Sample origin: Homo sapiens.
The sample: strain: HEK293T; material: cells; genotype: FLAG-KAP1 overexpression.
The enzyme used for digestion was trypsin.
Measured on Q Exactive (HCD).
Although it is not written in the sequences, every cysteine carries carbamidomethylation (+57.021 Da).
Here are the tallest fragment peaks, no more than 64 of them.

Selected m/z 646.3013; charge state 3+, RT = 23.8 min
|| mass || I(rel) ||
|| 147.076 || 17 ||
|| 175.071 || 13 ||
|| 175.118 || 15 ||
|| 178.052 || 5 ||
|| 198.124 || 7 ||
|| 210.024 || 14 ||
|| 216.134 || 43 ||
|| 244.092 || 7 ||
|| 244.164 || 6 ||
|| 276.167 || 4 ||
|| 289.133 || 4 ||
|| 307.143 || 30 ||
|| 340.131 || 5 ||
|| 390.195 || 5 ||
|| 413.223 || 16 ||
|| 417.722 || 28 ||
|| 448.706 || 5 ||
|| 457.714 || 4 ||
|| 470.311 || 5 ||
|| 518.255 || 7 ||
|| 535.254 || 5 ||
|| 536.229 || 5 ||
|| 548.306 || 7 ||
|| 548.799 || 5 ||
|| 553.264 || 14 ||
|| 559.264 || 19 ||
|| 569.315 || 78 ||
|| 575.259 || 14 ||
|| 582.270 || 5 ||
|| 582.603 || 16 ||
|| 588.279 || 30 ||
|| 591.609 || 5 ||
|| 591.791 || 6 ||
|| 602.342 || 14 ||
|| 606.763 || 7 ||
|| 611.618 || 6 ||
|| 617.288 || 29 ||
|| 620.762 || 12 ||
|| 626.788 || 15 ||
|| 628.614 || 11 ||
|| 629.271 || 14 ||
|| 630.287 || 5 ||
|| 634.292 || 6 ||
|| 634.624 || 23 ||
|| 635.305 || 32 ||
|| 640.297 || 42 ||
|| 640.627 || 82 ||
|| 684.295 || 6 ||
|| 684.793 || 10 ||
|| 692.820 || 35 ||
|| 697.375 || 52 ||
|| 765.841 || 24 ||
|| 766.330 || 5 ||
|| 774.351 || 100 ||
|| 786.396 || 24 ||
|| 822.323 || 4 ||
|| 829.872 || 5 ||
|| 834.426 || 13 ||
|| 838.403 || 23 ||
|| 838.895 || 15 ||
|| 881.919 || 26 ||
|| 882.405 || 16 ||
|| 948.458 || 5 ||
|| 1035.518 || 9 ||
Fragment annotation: 175.12 = y1 +R | 276.17 = y2 +T | 413.22 = y3 +H | 569.32 = y5 +GV | 697.38 = y6 +Q | 834.43 = y7 +H | 417.72 = y7^2 | 948.46 = y8 +N | 1035.52 = y9 +S | 518.26 = y9^2 | 591.79 = y10^2 +F | 635.31 = y11^2 +S | 692.82 = y12^2 +D | 774.35 = y13^2 +Y | 838.40 = y14^2 +K | 559.26 = y14^3 | 881.92 = y15^2 +S | 588.28 = y15^3 | 617.29 = y16^3 +S | 175.07 = b2 +SS | 390.20 = b4 +SK | 553.26 = b5 +Y | 620.76 = b11^2 | 684.79 = b12^2 +Q | 626.79 = y11-17^2 | 684.30 = y12-17^2 | 765.84 = y13-17^2 | 829.87 = y14-17^2 | 244.09 = b3-18 | 535.25 = b5-18 | 536.23 = b5-17 | 147.08 = a2 | 640.30 = parent-18^3 | 640.63 = parent-17^3 | 198.12 = int SK-18 | 216.13 = int SK
Peptide call: SSSKYDSFSNHQGVHTR
Assignment confidence: 99%
Competing matches: none close
PTMs: none
Calculated mass: 1935.8824 Da
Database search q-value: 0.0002
Organism: Homo sapiens
Residues the ladder does not order: G13-V14